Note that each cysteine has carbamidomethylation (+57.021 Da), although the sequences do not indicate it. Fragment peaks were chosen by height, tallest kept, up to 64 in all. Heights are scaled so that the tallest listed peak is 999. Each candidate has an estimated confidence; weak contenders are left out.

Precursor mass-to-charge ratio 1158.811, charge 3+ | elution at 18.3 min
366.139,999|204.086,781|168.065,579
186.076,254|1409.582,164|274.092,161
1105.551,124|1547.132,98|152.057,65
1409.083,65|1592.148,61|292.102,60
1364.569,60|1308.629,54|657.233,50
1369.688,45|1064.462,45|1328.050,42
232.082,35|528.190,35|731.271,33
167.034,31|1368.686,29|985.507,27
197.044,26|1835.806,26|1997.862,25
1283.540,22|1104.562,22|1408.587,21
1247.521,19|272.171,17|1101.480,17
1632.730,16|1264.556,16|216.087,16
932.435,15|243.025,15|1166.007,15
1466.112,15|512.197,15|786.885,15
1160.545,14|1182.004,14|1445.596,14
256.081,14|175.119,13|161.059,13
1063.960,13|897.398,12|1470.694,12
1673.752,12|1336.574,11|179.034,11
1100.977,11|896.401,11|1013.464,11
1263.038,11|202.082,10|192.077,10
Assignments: nothing assigned
Top hit: unknown
Neutral mass: 3473.411 Da

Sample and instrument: The digest was prepared with trypsin. Acquired with HCD fragmentation.